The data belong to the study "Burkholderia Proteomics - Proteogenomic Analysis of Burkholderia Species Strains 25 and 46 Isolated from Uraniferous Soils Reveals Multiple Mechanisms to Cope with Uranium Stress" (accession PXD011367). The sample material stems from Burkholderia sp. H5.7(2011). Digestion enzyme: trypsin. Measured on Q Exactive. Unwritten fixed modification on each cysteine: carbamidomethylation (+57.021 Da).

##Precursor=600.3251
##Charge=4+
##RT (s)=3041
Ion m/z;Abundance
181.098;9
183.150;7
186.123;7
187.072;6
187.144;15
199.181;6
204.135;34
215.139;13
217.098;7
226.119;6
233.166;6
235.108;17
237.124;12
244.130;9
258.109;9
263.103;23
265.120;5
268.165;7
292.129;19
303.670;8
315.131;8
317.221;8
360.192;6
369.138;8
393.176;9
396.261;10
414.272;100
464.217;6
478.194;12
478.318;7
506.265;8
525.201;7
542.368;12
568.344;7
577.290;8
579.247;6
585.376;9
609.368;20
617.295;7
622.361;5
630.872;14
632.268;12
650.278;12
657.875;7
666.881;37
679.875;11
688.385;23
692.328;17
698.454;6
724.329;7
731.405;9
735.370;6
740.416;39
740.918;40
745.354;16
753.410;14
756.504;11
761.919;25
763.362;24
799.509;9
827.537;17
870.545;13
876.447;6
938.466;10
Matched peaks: y2+ at 204.135, y3+ at 317.221, y4+ at 414.272, y5+ at 585.376, y6+ at 698.454, y7+ at 799.509, y8+ at 870.545, y11++ at 630.872, y12++ at 688.385, y13++ at 761.919, b2+ at 215.139, b4+ at 506.265, b6+ at 692.328, b7+ at 763.362, b8+ at 876.447, y2-H2O+ at 186.123, y4-H2O+ at 396.261, y5-NH3+ at 568.344, y11-NH3++ at 622.361, y12-NH3++ at 679.875, y13-NH3++ at 753.410, b3-H2O+ at 360.192, b7-H2O+ at 745.354, a2+ at 187.144, a7+ at 735.370, internal AD at 187.072, internal FD-CO at 235.108, internal TY-CO at 237.124, internal DK at 244.130, internal ADA at 258.109, internal FD at 263.103, internal TY at 265.120, internal PLG at 268.165, internal YQ at 292.129, internal QAD at 315.131, internal TYQ at 393.176, internal TYQA at 464.217, internal YQAD at 478.194, internal FDFD at 525.201
Peptide call: ITYQADALFDFDKATLK(carb)PLGK, moderate